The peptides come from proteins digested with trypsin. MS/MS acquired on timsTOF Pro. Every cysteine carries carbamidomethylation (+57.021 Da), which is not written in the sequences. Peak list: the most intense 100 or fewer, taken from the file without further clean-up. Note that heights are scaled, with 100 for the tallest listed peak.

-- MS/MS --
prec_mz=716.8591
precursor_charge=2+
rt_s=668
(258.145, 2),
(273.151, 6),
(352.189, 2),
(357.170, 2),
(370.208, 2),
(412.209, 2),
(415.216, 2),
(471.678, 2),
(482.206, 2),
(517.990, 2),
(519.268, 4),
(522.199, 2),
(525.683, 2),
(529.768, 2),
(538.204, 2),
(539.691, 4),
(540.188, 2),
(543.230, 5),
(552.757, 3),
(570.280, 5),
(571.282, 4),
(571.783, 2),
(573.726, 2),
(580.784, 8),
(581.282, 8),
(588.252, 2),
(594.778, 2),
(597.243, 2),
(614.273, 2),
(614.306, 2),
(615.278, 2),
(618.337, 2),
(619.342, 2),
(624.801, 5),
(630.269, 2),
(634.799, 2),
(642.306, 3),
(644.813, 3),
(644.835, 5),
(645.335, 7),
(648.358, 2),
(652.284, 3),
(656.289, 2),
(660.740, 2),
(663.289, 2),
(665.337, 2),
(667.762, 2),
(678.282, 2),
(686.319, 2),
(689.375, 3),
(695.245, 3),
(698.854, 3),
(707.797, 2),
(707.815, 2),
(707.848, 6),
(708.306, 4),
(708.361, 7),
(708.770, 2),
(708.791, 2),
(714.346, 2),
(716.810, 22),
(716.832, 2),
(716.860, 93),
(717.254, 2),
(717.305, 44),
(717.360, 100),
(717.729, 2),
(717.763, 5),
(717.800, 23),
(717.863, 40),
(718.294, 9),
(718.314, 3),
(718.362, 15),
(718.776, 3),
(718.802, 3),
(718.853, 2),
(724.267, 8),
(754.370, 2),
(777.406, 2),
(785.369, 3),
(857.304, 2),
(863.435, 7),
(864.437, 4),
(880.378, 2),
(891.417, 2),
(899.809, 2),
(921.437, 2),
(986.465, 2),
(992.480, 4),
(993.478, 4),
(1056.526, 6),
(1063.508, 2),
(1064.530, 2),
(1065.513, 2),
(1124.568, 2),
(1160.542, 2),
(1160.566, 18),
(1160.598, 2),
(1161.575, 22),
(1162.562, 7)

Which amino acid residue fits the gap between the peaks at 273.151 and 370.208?
The step is 97.057; proline (P) has residue mass 97.053 and matches it.

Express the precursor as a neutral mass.
M = (m/z − 1.00728) × 2 = 1431.704 Da.

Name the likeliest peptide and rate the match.
SGKPAESSAVAATEK, 99%

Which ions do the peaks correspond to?
m/z 258.15: y2-H2O
m/z 273.15: b3
m/z 352.19: b4-H2O
m/z 370.21: b4
m/z 519.27: y5
m/z 543.23: internal-PAESSA
m/z 570.28: b6
m/z 580.78: y12 2+
m/z 581.28: y12 2+ M+1
m/z 618.34: y6
m/z 619.34: y6 M+1
m/z 634.80: b14-H2O 2+
m/z 644.84: y13 2+
m/z 645.34: y13 2+ M+1
m/z 689.38: y7
m/z 707.85: parent-H2O 2+
m/z 716.86: parent 2+
m/z 717.36: parent 2+ M+1
m/z 863.44: y9
m/z 864.44: y9 M+1
m/z 992.48: y10
m/z 993.48: y10 M+1
m/z 1056.53: b12
m/z 1063.51: y11
m/z 1160.57: y12
m/z 1161.58: y12 M+1

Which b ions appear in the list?
b3, b4, b6 and b12.

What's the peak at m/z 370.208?
That peak, m/z 370.208, is b4: the first 4 residues (SGKP), charge 1+.

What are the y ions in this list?
y5, y6, y7, y9, y10, y11, y12 and y13.